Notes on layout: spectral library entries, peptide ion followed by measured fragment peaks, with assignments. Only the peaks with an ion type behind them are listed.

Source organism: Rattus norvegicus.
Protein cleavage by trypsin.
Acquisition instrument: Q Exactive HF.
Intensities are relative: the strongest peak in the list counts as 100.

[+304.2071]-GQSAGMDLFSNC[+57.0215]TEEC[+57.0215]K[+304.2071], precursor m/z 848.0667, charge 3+
120.081 (25) "imm F"
189.069 (3) "int. GM"
202.082 (3) "int. SN"
231.097 (2) "int. TE"
247.075 (3) "int. MD"
275.081 (4) "int. NC[+57.0215]"
304.096 (9) "int. GMD"
305.214 (6) "intact tag"
362.113 (3) "int. SNC[+57.0215]"
362.236 (3) "b(1)"
375.131 (4) "int. AGMD"
451.320 (30) "y(1)"
490.294 (11) "b(2)"
559.316 (3) "b(3)-H2O"
577.326 (14) "b(3)"
611.350 (42) "y(2)"
620.368 (3) "a(4)"
630.353 (7) "b(4)-H2O"
648.363 (27) "b(4)"
705.385 (39) "b(5)"
722.382 (8) "y(3)-H2O"
740.393 (30) "y(3)"
808.430 (4) "a(6)"
836.425 (17) "b(6)"
851.424 (7) "y(4)-H2O"
869.435 (23) "y(4)"
933.441 (6) "b(7)-H2O"
951.452 (100) "b(7)"
970.483 (23) "y(5)"
1036.542 (5) "a(8)"
1064.536 (49) "b(8)"
1112.500 (2) "y(6)-H2O"
1130.514 (10) "y(6)"
1183.609 (6) "a(9)"
1211.604 (20) "b(9)"
1244.556 (6) "y(7)"
1280.626 (4) "b(10)-H2O"
1298.636 (6) "b(10)"
1314.564 (2) "y(8)-NH3"
1331.589 (10) "y(8)"
1394.664 (2) "b(11)-H2O"
1412.679 (5) "b(11)"
1478.656 (3) "y(9)"
1572.709 (7) "b(12)"
ID confidence: 99%

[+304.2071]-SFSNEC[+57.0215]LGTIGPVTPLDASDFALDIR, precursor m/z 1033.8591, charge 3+
155.081 (13) "int. GP"
169.133 (19) "int. PV-CO"
175.119 (11) "y(1)"
197.128 (11) "int. PV"
201.123 (4) "int. VT"
254.150 (17) "int. GPV"
288.203 (73) "y(2)"
298.176 (10) "int. PVT"
326.171 (7) "int. PLD"
355.197 (10) "int. GPVT"
392.246 (9) "b(1)"
403.230 (6) "y(3)"
516.314 (4) "y(4)"
539.315 (17) "b(2)"
587.351 (5) "y(5)"
608.337 (6) "b(3)-H2O"
626.347 (19) "b(3)"
722.379 (6) "b(4)-H2O"
734.420 (33) "y(6)"
740.390 (30) "b(4)"
841.438 (6) "a(5)"
849.447 (7) "y(7)"
869.432 (80) "b(5)"
936.479 (13) "y(8)"
1001.468 (11) "a(6)"
1007.516 (39) "y(9)"
1012.438 (7) "b(6)-NH3"
1029.462 (63) "b(6)"
1114.552 (6) "a(7)"
1122.543 (23) "y(10)"
1142.547 (27) "b(7)"
1182.546 (4) "b(8)-NH3"
1199.569 (22) "b(8)"
1235.627 (9) "y(11)"
1272.622 (7) "y(24)-NH3^2+"
1282.605 (35) "b(9)-H2O"
1300.616 (28) "b(9)"
1314.665 (4) "y(12)-H2O"
1332.679 (100) "y(12)"
1395.689 (12) "b(10)-H2O"
1413.702 (11) "b(10)"
1433.727 (27) "y(13)"
1452.710 (6) "b(11)-H2O"
1470.722 (12) "b(11)"
1532.796 (4) "y(14)"
1629.848 (26) "y(15)"
1668.856 (5) "y(16)-H2O"
1686.869 (32) "y(16)"
ID confidence: 99%

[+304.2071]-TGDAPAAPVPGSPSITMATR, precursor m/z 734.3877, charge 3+
155.081 (7) "int. PG"
169.097 (5) "int. AP"
169.133 (12) "int. PV-CO"
175.119 (6) "y(1)"
197.128 (4) "int. PV"
240.134 (3) "int. APA"
242.114 (8) "int. PGS"
305.214 (6) "intact tag"
579.289 (5) "y(5)"
648.346 (3) "y(13)-H2O^2+"
649.348 (47) "b(4)"
692.375 (3) "y(6)"
746.400 (18) "b(5)"
779.408 (4) "y(7)"
789.443 (3) "a(6)"
817.437 (32) "b(6)"
860.483 (5) "a(7)"
876.461 (28) "y(8)"
888.475 (48) "b(7)"
945.481 (5) "y(9)-H2O"
963.492 (8) "y(9)"
1020.515 (15) "y(10)"
1084.596 (9) "b(9)"
1099.556 (4) "y(11)-H2O"
1100.543 (3) "y(11)-NH3"
1117.567 (100) "y(11)"
1216.636 (4) "y(12)"
1313.689 (19) "y(13)"
ID confidence: 99%